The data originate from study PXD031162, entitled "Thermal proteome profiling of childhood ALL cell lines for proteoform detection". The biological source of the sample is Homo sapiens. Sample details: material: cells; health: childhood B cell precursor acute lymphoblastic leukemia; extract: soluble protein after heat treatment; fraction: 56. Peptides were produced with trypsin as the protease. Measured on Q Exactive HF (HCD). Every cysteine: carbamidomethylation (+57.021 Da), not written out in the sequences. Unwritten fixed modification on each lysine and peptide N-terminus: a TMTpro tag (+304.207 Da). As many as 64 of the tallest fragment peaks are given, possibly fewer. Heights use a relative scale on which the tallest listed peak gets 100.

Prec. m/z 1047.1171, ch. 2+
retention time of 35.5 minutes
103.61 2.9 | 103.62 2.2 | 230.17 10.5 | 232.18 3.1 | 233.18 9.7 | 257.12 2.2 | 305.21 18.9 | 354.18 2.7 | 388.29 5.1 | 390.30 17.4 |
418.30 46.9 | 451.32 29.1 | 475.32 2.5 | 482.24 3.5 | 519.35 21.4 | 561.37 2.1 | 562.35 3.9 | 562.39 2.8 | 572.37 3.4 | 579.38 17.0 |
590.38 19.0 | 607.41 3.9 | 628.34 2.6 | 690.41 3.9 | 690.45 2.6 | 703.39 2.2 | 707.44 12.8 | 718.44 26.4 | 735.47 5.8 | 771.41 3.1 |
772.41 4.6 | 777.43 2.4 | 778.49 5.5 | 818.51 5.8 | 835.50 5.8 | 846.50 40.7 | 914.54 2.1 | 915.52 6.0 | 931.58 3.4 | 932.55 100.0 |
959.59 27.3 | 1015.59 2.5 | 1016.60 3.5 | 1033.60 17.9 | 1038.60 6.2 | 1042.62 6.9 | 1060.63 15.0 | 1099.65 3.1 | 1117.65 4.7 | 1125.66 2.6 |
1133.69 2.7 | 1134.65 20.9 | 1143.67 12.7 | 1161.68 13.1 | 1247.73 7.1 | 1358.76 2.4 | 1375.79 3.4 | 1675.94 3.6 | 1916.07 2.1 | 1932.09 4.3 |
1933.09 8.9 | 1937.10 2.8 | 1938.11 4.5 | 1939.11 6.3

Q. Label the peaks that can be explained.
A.
int. QQ: 257.12
intact tag: 305.21
int. PGAQ: 354.18
a(1): 390.30
b(1): 418.30
y(1): 451.32
int. PGAQQ: 482.24
b(2): 519.35
y(2)-H2O: 561.37
y(2)-NH3: 562.35
a(3): 562.39
b(3)-H2O: 572.37
y(2): 579.38
b(3): 590.38
y(3)-NH3: 690.41
y(3): 707.44
b(4): 718.44
a(5): 818.51
y(5): 835.50
b(5): 846.50
y(6)-NH3: 915.52
y(6): 932.55
b(6): 959.59
y(7)-H2O: 1015.59
y(7): 1033.60
precursor-NH3^2: 1038.60
b(7)-H2O: 1042.62
b(7): 1060.63
a(8): 1133.69
y(8): 1134.65
b(8)-H2O: 1143.67
b(8): 1161.68
y(9): 1247.73
y(10)-NH3: 1358.76
y(10): 1375.79
y(13): 1675.94

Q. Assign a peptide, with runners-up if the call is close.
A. ITAQQITTPGAQQK
Chance of being right: 0.99

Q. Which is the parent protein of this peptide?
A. E1A-binding protein p400 (EP400, Q96L91), residues 2995 to 3008.

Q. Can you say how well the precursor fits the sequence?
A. Calculated m/z: 1047.1142; error: +2.8 ppm.

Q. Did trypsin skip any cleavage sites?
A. Missed sites: 0.